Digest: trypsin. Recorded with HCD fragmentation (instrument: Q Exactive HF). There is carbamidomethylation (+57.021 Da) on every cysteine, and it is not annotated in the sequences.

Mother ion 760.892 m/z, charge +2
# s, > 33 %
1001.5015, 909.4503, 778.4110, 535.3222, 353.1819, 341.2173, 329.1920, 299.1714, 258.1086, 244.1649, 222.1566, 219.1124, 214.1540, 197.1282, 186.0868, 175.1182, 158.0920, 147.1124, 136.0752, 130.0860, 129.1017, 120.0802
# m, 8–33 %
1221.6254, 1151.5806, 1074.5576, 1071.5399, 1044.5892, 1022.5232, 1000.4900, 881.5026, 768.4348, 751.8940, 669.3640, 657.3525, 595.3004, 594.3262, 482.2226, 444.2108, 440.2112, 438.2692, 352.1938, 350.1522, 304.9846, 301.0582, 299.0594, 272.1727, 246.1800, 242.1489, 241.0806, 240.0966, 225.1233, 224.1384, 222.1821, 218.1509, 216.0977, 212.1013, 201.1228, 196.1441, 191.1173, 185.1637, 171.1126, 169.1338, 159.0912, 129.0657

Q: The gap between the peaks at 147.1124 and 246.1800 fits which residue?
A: The separation is 99.0676, consistent with valine (V) at residue mass 99.0684.

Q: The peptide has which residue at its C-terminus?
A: Lysine, K.

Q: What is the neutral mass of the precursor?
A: From (m/z − 1.00728) × 2 we get 1519.769 Da.

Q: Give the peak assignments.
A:
  147.1124 y1 +K
  246.1800 y2 +V
  778.4110 y7
  909.4503 y8 +M
  1151.5806 y10 +EI
  242.1489 b2 +QL
  129.1017 y1-18
  130.0860 y1-17
  224.1384 b2-18
  225.1233 b2-17
  352.1938 b3-18
  353.1819 b3-17
  482.2226 b4-17
  594.3262 b5-18
  595.3004 b5-17
  214.1540 a2

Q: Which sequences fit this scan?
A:
1) QLQEIMSATCIVK, 0.99

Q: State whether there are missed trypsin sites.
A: The peptide contains none.

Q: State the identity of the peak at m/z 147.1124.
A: m/z 147.1124 represents y1, namely the last residue (K), charge 1+.

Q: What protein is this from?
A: DNA topoisomerase 2-binding protein 1 (Topbp1, Q6ZQF0), residues 1076 to 1088.